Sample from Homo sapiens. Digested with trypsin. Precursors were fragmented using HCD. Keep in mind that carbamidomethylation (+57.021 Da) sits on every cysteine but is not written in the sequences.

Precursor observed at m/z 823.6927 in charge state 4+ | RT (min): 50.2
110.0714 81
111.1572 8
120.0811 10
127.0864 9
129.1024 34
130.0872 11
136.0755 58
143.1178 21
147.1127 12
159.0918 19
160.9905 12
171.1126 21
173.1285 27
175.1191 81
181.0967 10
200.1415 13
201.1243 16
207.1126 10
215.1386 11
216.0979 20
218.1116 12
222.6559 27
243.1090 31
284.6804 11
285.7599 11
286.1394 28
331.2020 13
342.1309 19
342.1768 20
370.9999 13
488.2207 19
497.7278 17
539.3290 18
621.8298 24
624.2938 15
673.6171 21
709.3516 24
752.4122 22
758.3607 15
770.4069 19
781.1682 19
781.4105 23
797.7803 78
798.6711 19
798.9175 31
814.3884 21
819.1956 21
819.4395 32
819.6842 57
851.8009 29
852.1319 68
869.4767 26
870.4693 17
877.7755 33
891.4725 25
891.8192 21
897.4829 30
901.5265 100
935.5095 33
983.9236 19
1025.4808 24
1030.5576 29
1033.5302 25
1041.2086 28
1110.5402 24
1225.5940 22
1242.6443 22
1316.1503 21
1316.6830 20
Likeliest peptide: VADMALHYANKYNIMLVRLNSKWDLRR via the M+1 peak, 0.90
Modifications: none; Calculated mass: 3289.7329 Da; Bonds covered: 8 of 26; From protein: T-complex protein 1 subunit theta (CCT8, P50990); Protein positions: 297-323; Order not shown by the fragments: M4-A5, Y8-D24, L25-R26
Fragment annotation:
110.0714,Imm-H
136.0755,Imm-Y
143.1178,a2
159.0918,Imm-W
171.1126,b2
175.1191,y1
222.6559,y3²⁺
286.1394,b3
488.2207,b5
798.6711,y26⁴⁺
798.9175,y26⁴⁺ iso1
851.8009,y20³⁺
852.1319,y20³⁺ iso1
897.4829,y21³⁺
1030.5576,y16-NH3²⁺